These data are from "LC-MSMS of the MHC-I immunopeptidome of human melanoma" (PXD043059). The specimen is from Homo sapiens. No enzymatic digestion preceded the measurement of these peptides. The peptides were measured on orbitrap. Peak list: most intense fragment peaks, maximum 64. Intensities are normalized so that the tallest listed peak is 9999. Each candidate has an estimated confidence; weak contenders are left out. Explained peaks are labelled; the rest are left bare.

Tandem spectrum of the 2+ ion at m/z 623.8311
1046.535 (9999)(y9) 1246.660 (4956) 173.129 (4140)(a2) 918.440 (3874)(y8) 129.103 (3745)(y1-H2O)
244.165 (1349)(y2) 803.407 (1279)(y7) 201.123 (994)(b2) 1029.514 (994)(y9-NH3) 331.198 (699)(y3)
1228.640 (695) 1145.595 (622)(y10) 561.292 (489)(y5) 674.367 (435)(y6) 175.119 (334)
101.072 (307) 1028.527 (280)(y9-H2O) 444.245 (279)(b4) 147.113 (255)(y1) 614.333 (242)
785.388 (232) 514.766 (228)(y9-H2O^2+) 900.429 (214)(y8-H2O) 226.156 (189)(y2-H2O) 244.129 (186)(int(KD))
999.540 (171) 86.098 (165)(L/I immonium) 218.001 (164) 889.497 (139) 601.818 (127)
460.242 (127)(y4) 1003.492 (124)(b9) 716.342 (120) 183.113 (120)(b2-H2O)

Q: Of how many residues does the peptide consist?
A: It has 11 residues.

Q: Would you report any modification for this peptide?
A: No modification to report.

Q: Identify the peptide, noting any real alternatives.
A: TVKDELTESPK
Match confidence: 99%

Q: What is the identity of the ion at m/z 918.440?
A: m/z: 918.440 | Ion: y8 | Description: the last 8 residues (DELTESPK), charge 1+

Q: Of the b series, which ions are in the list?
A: b2, b4 and b9.

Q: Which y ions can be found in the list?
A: y1, y2, y3, y4, y5, y6, y7, y8, y9 and y10.